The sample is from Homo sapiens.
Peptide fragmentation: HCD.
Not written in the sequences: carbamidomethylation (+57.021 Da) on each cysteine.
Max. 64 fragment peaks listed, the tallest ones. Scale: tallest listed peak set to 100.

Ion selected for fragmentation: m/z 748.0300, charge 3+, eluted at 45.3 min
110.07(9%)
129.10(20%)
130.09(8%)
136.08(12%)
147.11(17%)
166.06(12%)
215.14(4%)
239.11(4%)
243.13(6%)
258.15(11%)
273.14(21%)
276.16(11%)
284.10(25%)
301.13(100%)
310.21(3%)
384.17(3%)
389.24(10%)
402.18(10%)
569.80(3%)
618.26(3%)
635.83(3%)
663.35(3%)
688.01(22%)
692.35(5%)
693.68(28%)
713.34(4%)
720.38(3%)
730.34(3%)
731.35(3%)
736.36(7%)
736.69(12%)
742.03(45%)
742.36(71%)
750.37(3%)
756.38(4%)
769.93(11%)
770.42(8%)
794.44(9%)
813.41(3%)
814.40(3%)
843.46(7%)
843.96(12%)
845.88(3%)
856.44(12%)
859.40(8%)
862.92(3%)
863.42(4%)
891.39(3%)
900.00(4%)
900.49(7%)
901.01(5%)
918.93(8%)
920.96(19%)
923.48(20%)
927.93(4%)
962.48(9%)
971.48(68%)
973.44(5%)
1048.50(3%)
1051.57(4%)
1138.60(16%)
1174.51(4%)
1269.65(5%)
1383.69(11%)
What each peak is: 110.07 [imm(H)], 136.08 [imm(Y)], 215.14 [int EL-CO], 239.11 [int HT], 243.13 [int EL], 258.15 [int KQ[Deamidated]], 273.14 [a2], 301.13 [b2], 384.17 [b3-H2O], 402.18 [b3], 569.80 [y9++], 618.26 [b5], 692.35 [y11++], 693.68 [y17+++], 713.34 [b6-H2O], 731.35 [b6], 742.03 [parent-H2O+++], 742.36 [parent-NH3+++], 756.38 [y12++], 794.44 [y6], 845.88 [b14++], 856.44 [y14++], 859.40 [b7], 920.96 [y15++], 923.48 [y7], 962.48 [y16-H2O++], 971.48 [y16++], 973.44 [b8], 1051.57 [y8], 1138.60 [y9], 1269.65 [y10], 1383.69 [y11]
Assignment: YHTESLQNMSKQ[Deamidated]ELIKEY [firm]
Calculated mass: 2241.0623 Da; Share of listed intensity explained: 68%; Taxon: Homo sapiens; Measured neutral mass: 2241.068 Da; Residues whose order the peaks leave open: E13-L14, I15-Y18